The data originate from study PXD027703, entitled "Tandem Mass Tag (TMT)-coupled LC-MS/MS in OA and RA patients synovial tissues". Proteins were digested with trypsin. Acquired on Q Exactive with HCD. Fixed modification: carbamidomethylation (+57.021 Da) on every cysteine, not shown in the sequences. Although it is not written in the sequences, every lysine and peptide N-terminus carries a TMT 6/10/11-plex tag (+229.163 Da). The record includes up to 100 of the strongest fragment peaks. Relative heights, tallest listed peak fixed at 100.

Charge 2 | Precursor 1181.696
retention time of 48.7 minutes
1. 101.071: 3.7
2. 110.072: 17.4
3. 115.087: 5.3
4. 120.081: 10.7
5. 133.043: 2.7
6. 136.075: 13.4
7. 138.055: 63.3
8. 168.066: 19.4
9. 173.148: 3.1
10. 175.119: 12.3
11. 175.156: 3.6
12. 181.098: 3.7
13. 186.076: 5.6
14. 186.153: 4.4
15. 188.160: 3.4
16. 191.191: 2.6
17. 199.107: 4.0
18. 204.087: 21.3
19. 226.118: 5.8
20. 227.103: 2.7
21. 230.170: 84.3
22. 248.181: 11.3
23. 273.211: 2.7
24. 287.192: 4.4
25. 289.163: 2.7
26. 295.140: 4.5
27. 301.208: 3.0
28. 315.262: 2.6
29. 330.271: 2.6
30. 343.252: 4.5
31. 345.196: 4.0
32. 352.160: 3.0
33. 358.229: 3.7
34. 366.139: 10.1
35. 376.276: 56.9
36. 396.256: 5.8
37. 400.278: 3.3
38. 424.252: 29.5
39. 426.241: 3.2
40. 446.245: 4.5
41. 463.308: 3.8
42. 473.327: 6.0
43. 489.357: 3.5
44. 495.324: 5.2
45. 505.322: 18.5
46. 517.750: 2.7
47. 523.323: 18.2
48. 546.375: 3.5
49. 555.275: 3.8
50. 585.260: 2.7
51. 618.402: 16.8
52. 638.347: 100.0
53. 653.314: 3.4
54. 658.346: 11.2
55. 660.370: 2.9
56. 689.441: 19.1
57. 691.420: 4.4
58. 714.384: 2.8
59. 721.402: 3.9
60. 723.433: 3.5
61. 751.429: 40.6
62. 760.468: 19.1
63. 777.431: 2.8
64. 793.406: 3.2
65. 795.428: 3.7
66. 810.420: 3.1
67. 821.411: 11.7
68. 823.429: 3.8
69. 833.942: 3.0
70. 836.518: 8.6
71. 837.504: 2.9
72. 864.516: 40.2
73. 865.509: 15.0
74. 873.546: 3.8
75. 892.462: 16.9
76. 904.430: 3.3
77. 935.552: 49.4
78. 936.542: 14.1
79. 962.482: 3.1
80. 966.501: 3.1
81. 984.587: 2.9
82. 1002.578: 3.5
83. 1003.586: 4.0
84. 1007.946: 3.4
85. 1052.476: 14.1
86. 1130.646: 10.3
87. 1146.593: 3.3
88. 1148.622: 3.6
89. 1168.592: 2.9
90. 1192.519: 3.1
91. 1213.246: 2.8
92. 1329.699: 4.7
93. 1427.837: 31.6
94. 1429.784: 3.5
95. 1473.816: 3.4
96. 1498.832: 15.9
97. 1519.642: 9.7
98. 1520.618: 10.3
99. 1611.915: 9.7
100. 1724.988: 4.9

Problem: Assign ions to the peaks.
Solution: y1 +K at 376.28, y2 +E at 505.32, y3 +L at 618.40, y4 +A at 689.44, y5 +A at 760.47, y11 at 1427.84, b1 +G at 287.19, b2 +H at 424.25, b3 +V at 523.32, b4 +D at 638.35, b5 +I at 751.43, b6 +L at 864.52, b7 +A at 935.55, y7-H2O at 984.59, a2 at 396.26, a3 at 495.32, a5 at 723.43, a6 at 836.52, internal-PT-H2O at 181.10, internal-PT at 199.11, internal-HVD at 352.16, internal-PTVQE at 555.28, Imm-Q at 101.07, Imm-H at 110.07, tag ion at 230.17

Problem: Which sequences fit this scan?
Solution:
1. GHVDILAPTVQELAALEK, confident

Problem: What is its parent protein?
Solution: ATP-dependent RNA helicase DDX1 (DDX1, Q92499), residues 703 to 720.

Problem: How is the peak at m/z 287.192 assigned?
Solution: m/z: 287.192 | Ion: b1 | Description: the first residue (G), charge 1+

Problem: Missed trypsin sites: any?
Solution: No, none.

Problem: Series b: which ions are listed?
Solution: b1, b2, b3, b4, b5, b6 and b7.